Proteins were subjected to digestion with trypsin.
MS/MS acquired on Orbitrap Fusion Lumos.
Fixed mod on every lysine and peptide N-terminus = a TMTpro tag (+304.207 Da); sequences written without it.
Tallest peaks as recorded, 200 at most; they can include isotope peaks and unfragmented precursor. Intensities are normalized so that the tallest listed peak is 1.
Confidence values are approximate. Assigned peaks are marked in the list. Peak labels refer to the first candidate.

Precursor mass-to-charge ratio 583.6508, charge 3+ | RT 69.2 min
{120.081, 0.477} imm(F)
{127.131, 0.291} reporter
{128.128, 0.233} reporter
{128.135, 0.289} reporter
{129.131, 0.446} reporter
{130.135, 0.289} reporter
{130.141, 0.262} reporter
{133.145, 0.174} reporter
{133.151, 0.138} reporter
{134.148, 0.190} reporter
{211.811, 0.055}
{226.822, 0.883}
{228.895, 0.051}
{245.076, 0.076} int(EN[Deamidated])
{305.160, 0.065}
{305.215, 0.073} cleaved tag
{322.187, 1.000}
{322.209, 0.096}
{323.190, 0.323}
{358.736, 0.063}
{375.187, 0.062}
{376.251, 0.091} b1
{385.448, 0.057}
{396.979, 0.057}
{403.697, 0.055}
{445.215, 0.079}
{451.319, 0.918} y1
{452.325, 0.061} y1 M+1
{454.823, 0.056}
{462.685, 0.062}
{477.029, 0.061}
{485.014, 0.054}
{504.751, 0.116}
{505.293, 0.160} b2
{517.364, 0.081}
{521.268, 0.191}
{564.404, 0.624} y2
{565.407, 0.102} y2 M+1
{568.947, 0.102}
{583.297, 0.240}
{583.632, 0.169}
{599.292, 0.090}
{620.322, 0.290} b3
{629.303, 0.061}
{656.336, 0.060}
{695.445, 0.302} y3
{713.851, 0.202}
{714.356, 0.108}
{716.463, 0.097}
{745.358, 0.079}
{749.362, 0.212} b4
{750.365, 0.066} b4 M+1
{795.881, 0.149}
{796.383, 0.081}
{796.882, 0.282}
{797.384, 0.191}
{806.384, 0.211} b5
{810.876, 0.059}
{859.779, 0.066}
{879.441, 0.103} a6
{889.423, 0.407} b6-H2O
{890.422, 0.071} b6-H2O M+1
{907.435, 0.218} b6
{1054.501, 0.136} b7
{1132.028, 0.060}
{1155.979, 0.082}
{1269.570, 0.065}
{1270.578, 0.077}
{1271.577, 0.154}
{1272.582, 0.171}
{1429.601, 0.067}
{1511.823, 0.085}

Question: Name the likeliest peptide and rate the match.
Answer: AEN[Deamidated]EGTFMLK
Est. probability: 99%
Other possibilities: n/a

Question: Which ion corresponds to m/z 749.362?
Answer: m/z 749.362 = b4; the first 4 residues (AENE), charge 1+.

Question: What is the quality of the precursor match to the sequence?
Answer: The theoretical m/z is 583.6510, which gives an error of -0.3 ppm.

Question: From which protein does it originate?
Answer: 30S ribosomal protein S1 (B9G79_12765, A0A1Z3NA98), residues 193 to 202; it is shared, with other genes numbering 2.